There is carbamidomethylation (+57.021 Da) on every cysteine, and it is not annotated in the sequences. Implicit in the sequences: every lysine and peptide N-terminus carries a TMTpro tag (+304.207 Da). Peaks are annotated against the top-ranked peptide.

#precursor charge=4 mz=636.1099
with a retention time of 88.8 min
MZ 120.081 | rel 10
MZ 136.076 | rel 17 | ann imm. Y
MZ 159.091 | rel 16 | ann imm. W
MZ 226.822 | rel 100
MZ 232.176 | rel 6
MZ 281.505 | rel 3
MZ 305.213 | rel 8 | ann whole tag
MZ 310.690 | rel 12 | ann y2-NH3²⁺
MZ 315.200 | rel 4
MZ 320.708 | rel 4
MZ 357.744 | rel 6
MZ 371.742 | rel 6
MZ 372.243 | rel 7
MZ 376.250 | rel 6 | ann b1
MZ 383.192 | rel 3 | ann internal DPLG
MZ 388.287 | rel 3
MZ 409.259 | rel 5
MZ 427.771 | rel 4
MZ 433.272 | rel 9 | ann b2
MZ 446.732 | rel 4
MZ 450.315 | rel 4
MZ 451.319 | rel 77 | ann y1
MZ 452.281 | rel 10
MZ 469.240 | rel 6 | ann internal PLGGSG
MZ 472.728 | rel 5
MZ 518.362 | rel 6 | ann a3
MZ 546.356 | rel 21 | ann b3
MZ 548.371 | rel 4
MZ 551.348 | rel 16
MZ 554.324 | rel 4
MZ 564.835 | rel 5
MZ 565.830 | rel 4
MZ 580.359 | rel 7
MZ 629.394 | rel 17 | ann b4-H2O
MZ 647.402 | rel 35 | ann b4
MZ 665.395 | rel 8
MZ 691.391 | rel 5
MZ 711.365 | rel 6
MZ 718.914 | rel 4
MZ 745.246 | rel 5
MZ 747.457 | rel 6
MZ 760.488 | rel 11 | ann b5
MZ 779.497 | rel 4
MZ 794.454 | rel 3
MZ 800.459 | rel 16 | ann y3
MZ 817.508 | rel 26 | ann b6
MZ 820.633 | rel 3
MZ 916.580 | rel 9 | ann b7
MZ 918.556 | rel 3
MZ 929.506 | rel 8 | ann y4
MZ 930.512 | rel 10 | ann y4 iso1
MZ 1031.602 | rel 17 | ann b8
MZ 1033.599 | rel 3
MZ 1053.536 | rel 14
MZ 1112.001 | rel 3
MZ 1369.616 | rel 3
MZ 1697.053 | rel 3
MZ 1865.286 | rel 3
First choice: AGLTLGVDPLGGSGIEYWK - near certain, 99%
Modifications: only the fixed ones; Calculated mass: 2540.4136 Da; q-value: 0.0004

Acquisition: Proteins were subjected to digestion with trypsin. Which instrument? Orbitrap Fusion Lumos.